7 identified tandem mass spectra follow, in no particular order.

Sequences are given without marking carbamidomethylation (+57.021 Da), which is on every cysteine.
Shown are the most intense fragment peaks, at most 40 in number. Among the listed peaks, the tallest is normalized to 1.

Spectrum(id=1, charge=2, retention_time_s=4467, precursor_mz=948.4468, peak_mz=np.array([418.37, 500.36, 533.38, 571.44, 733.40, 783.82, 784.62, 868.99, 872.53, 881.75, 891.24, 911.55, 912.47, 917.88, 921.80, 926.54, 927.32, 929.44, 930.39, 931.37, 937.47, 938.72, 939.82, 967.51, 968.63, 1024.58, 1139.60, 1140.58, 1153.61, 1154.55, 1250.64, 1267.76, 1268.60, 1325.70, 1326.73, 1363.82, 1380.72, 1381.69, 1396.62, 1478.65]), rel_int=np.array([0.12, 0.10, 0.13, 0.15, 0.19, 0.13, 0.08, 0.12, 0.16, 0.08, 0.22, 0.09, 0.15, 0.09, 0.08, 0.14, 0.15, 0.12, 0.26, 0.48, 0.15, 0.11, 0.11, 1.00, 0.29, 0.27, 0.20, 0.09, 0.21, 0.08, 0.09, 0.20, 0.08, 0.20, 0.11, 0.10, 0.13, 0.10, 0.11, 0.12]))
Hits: {"DTLWLNGEPHSIDNER": 0.99}
Mods: none | Elemental formula: C81H122N24O29 | Calculated mass: 1894.8810 Da | Error: -1.0 ppm | From protein: Diphosphomevalonate decarboxylase (MVD1, P32377) | Observed mass: 1894.879 Da
Matched peaks: 418.37 = y3, 533.38 = y4, 733.40 = y6, 881.75 = y15-H2O 2+, 891.24 = y15 2+, 911.55 = b8-H2O, 912.47 = b8-NH3, 929.44 = b8, 939.82 = p-H2O 2+, 967.51 = y8, 968.63 = y8 isotope, 1153.61 = y10, 1154.55 = y10 isotope, 1250.64 = b11, 1267.76 = y11, 1268.60 = y11 isotope, 1363.82 = b12, 1380.72 = y12, 1381.69 = y12 isotope, 1478.65 = b13

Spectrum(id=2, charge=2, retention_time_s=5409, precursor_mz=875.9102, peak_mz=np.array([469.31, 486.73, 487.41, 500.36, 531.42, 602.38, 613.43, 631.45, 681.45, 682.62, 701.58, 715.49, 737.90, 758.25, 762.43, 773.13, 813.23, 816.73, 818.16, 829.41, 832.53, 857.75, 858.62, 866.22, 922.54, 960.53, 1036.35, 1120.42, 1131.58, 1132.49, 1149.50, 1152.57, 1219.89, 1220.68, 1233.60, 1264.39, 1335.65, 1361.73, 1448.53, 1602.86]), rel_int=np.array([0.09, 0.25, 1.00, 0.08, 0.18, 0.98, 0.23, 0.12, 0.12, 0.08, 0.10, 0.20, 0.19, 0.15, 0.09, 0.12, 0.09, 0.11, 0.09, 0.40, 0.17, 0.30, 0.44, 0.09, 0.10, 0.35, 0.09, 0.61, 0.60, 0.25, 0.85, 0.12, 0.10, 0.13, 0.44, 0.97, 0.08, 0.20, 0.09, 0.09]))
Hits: {"EFLQLCMNIDPNEK": 0.99}
Mods: only the fixed ones | Elemental formula: C75H119N19O25S2 | Calculated mass: 1749.8066 Da | Error: -0.4 ppm | From protein: Asparagine synthetase [glutamine-hydrolyzing] 1 (ASN1, P49089) | Observed mass: 1749.806 Da
Matched peaks: 469.31 = y4-H2O, 487.41 = y4, 500.36 = b4-H2O, 602.38 = y5, 613.43 = b5-H2O, 631.45 = b5, 681.45 = y11 2+, 715.49 = y6, 737.90 = y12 2+, 829.41 = y7, 922.54 = b7, 960.53 = y8, 1120.42 = y9, 1131.58 = b9-H2O, 1132.49 = b9-H2O isotope, 1149.50 = b9, 1233.60 = y10, 1361.73 = y11 or b11

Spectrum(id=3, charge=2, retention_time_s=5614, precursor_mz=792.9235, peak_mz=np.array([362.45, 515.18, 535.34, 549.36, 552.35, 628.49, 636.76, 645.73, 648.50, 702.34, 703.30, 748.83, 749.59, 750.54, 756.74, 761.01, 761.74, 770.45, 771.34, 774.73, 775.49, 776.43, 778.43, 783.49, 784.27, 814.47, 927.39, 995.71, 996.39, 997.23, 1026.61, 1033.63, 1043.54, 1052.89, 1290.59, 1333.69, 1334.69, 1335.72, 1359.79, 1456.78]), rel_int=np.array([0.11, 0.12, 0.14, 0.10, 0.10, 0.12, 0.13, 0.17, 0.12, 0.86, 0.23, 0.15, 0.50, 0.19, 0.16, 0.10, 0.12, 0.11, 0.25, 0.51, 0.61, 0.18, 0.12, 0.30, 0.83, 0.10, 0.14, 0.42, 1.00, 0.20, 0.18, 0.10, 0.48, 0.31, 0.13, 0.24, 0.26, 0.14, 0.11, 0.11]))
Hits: {"KPYAVVLFDEFEK": 0.98}
Mods: none | Elemental formula: C77H113N15O21 | Calculated mass: 1583.8235 Da | Error: +5.6 ppm | From protein: Heat shock protein 78, mitochondrial (HSP78, P33416) | Observed mass: 1583.832 Da
Matched peaks: 535.34 = y4-NH3, 552.35 = y4, 771.34 = b7, 784.27 = p-H2O 2+, 814.47 = y6, 927.39 = y7, 1026.61 = y8, 1033.63 = b9, 1359.79 = y11, 1456.78 = y12

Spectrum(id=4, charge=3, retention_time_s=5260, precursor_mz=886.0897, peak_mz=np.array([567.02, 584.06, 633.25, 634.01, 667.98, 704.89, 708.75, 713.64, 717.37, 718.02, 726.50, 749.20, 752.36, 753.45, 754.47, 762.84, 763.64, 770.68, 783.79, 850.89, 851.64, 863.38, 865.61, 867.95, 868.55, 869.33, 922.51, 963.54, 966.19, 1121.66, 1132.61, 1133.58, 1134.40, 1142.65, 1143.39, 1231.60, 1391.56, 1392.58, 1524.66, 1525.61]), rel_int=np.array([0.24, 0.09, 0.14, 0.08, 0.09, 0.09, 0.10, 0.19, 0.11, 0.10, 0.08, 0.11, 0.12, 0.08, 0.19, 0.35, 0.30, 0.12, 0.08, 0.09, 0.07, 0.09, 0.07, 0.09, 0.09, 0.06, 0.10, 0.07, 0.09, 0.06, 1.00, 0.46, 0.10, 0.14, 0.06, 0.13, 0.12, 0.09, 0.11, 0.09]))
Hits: {"APFCIHPATGNVCVPIDESFAPEK": 0.90}
Mods: only the fixed ones | Elemental formula: C118H178N30O36S2 | Calculated mass: 2655.2461 Da | Error: +0.4 ppm | From protein: DNA primase small subunit (PRI1, P10363) | Observed mass: 2655.247 Da
Matched peaks: 567.02 = y10 2+, 584.06 = b11 2+, 633.25 = b12 2+, 713.64 = b13 2+, 726.50 = b6, 762.84 = b14 2+, 867.95 = b16 2+, 922.51 = y8, 966.19 = y18 2+, 1132.61 = y10, 1133.58 = y10 isotope, 1142.65 = b21 2+, 1231.60 = y11, 1391.56 = y12, 1392.58 = y12 isotope, 1524.66 = b14, 1525.61 = b14 isotope

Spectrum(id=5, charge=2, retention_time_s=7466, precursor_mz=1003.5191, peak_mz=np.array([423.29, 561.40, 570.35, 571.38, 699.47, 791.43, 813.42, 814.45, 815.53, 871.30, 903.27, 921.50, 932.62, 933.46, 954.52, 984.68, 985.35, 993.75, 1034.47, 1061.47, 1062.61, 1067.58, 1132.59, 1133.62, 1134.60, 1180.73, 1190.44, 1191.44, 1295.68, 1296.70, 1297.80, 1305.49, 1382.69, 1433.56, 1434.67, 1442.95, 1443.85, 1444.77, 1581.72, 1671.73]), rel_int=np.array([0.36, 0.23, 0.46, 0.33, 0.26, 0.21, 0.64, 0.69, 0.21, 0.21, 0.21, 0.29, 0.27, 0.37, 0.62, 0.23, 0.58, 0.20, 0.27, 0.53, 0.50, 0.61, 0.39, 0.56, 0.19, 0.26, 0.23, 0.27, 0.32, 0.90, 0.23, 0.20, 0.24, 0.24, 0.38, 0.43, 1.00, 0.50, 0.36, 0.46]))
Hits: {"FSEFLTTLLYDEIVSTK": 0.90}
Mods: none | Elemental formula: C94H144N18O30 | Calculated mass: 2005.0296 Da | Error: -3.0 ppm | From protein: Malate synthase 1 (MLS1, P30952) | Observed mass: 2005.024 Da
Matched peaks: 791.43 = y7, 921.50 = b8-H2O, 954.52 = y8, 1034.47 = b9-H2O, 1067.58 = y9, 1180.73 = y10, 1382.69 = y12, 1671.73 = b14

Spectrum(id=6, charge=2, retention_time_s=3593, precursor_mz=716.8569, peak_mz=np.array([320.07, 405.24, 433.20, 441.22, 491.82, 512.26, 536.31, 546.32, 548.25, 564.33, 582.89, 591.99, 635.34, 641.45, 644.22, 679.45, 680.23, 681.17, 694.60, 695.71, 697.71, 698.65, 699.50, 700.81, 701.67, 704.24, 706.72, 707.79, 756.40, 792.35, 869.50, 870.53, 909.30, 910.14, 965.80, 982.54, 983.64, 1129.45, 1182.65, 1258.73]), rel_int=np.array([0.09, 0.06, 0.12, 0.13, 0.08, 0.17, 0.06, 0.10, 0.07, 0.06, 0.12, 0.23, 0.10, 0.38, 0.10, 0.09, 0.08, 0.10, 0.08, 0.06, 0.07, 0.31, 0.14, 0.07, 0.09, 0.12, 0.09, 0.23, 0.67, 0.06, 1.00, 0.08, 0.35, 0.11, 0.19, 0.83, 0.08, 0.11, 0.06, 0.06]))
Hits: {"YSSIIIDEAHER": 0.99}
Mods: none | Elemental formula: C62H97N17O22 | Calculated mass: 1431.6994 Da | Error: -0.1 ppm | From protein: Probable ATP-dependent RNA helicase DHR1 (ECM16, Q04217) | Observed mass: 1431.699 Da
Matched peaks: 320.07 = b3-H2O, 433.20 = b4-H2O, 441.22 = y3, 491.82 = y8 2+, 512.26 = y4, 536.31 = a5, 546.32 = b5-H2O, 548.25 = y9 2+, 564.33 = b5, 582.89 = y10-H2O 2+, 591.99 = y10 2+, 635.34 = y11 2+, 641.45 = y5, 707.79 = p-H2O 2+, 756.40 = y6, 792.35 = b7, 869.50 = y7, 870.53 = y7 isotope, 982.54 = y8, 983.64 = y8 isotope, 1129.45 = b10, 1182.65 = y10, 1258.73 = b11

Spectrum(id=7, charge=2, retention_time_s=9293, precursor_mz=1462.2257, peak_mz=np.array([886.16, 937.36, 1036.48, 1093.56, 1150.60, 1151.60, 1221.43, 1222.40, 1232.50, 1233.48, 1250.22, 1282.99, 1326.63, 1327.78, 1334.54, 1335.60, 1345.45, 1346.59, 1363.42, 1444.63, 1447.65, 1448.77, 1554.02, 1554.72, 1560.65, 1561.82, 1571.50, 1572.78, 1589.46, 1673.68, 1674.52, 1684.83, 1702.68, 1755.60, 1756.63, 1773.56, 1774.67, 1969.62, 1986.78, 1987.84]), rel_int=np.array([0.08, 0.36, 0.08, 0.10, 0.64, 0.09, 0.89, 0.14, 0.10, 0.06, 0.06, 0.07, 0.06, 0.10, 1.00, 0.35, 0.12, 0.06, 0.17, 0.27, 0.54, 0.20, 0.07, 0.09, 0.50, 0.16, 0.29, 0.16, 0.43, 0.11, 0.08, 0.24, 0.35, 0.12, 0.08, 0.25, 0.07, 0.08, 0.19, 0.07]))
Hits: {"NMITGTSQADCAILIIAGGVGEFEAGISK": 0.90}
Mods: only the fixed ones | Elemental formula: C125H207N33O43S2 | Calculated mass: 2922.4467 Da | Error: -3.4 ppm | From protein: Elongation factor 1-alpha (TEF1, P02994) | Observed mass: 2922.437 Da
Matched peaks: 886.16 = b9-H2O, 937.36 = y9, 1036.48 = y10, 1093.56 = y11, 1150.60 = y12, 1151.60 = y12 isotope, 1221.43 = y13, 1232.50 = y25 2+, 1250.22 = b12, 1282.99 = y26 2+, 1334.54 = y14, 1335.60 = y14 isotope, 1345.45 = b13-H2O, 1346.59 = b13-H2O isotope, 1363.42 = b13, 1447.65 = y15, 1448.77 = y15 isotope, 1560.65 = y16, 1561.82 = y16 isotope, 1571.50 = b15-H2O, 1589.46 = b15, 1673.68 = y17, 1674.52 = y17 isotope, 1702.68 = b16, 1755.60 = b17-H2O, 1986.78 = b20, 1987.84 = b20 isotope

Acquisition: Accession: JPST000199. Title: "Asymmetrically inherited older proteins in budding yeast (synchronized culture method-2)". The sample was prepared from Saccharomyces cerevisiae. The study seeks yeast proteins whose older copies are preferentially retained by mother cells at division, which may contribute to replicative aging. Virgin G1 cells were grown through one synchronized cycle while newly synthesized proteins were labelled with stable-isotope amino acids; mother and daughter cells were then separated and their proteomes analysed in three datasets, each fractionated. Enzyme used for proteolysis: trypsin. Analysis was carried out on LTQ Orbitrap. Fragment m/z values are accurate only to about 0.5.